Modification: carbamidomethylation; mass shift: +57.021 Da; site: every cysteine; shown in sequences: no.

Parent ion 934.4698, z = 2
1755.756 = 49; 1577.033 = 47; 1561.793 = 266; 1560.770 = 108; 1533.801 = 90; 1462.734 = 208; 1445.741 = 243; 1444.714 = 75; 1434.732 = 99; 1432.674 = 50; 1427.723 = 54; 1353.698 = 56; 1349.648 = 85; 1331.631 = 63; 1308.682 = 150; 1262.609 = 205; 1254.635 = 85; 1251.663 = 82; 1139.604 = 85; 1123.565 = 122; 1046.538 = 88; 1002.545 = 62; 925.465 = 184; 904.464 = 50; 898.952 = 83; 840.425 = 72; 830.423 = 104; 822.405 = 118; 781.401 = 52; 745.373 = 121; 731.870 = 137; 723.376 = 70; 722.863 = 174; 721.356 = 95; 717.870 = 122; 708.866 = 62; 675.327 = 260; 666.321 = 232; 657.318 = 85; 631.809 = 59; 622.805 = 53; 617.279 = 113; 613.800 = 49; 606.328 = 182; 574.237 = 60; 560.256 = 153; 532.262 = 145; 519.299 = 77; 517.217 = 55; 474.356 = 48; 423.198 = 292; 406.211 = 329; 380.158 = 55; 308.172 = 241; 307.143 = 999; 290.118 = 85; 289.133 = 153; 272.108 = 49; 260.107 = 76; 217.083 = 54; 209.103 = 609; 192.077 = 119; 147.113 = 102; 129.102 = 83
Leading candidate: AHVDHGKSTLTDSLVCK
Est. probability: 99%
Modified residues: only the fixed ones
Formula: C78H130N24O27S
Theoretical neutral mass: 1866.9258 Da
Share of listed intensity explained: 85%
Cleavages seen: 14 of 16
From protein: Elongation factor 2 (EEF2, P13639)
Location: 26-42
Taxon: Homo sapiens
Fragment annotation:
y1-H2O 129.102
y1 147.113
b2 209.103
internal TD 217.083
internal VC 260.107
y2-H2O 289.133
y2-NH3 290.118
y2 307.143
b3 308.172
y3 406.211
b4 423.198
y4 519.299
a5 532.262
b5 560.256
y5 606.328
b6 617.279
b12-H2O++ 622.805
b12++ 631.809
b13-H2O++ 666.321
b13++ 675.327
y6 721.356
b14-H2O++ 722.863
y13++ 723.376
b14++ 731.870
b7 745.373
b15++ 781.401
y7 822.405
y15++ 830.423
y16++ 898.952
precursor-H2O++ 925.465
b10 1046.538
y10 1123.565
y11 1251.663
b12 1262.609
y12 1308.682
b13-H2O 1331.631
b13 1349.648
y13-H2O 1427.723
a14 1434.732
b14-H2O 1444.714
y13 1445.741
b14 1462.734
a15 1533.801
y14 1560.770
b15 1561.793

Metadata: The biological material was derived from Homo sapiens. Sample conditions: clinical group: histologically normal; time: adult; material: natural killer cells; extract: basic reversed-phase peptide fractionation; method: basic reversed-phase fractionation, LTQ Orbitrap Elite; fraction: 28. Fragmentation technique: HCD.